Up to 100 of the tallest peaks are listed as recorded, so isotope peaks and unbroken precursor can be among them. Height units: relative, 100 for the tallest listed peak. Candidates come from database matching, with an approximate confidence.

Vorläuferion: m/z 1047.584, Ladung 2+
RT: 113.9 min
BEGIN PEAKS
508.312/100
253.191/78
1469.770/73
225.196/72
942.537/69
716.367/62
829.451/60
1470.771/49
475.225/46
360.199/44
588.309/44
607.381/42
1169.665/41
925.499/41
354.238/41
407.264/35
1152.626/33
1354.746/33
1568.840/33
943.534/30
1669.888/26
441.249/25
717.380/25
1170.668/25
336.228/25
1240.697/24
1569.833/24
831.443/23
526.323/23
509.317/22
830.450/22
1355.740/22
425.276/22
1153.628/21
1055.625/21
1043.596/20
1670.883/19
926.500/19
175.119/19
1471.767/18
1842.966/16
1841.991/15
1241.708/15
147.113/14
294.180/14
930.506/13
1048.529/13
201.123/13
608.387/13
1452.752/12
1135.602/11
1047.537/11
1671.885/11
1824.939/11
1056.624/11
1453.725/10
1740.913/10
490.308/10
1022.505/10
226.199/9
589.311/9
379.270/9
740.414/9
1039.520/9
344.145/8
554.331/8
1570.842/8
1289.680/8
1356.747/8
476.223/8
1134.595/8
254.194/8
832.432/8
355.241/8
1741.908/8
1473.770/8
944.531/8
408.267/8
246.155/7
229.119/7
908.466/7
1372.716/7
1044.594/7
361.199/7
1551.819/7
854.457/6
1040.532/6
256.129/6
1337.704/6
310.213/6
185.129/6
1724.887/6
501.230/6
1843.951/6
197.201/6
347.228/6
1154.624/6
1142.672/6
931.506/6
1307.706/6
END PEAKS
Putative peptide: [Delta:H(2)C(2)]-ILTATVDNANILLQIDNAR
How sure: 70%
Also possible: other, 30%
Measured neutral mass: 2093.153 Da
Fragment matches:
mz,ion
175.119,y1
201.123,int. TV
225.196,a2
226.199,a2 isotope
229.119,int. ID
246.155,y2
253.191,b2
254.194,b2 isotope
336.228,b3-H2O
354.238,b3
355.241,b3 isotope
360.199,y3
361.199,y3 isotope
407.264,b4-H2O
408.267,b4-H2O isotope
425.276,b4
475.225,y4
508.312,b5-H2O
509.317,b5-H2O isotope
526.323,b5
588.309,y5
589.311,y5 isotope
607.381,b6-H2O
608.387,b6-H2O isotope
716.367,y6
740.414,b7
829.451,y7
830.450,y7 isotope
854.457,b8
908.466,b9-NH3
925.499,b9
926.500,b9 isotope
942.537,y8
943.534,y8 isotope
944.531,y8 2nd isotope
1055.625,y9
1056.624,y9 isotope
1135.602,b11-NH3
1152.626,b11
1153.628,b11 isotope
1154.624,b11 2nd isotope
1169.665,y10
1170.668,y10 isotope
1240.697,y11
1241.708,y11 isotope
1337.704,y12-NH3
1354.746,y12
1355.740,y12 isotope
1356.747,y12 2nd isotope
1452.752,y13-NH3
1469.770,y13
1470.771,y13 isotope
1471.767,y13 2nd isotope
1551.819,y14-NH3
1568.840,y14
1569.833,y14 isotope
1570.842,y14 2nd isotope
1669.888,y15
1670.883,y15 isotope
1671.885,y15 2nd isotope
1740.913,y16
1741.908,y16 isotope
1824.939,y17-NH3

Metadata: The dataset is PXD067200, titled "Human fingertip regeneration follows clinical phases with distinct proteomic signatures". The biological material was derived from Homo sapiens. Cleaved with trypsin. Source instrument: Q Exactive HF.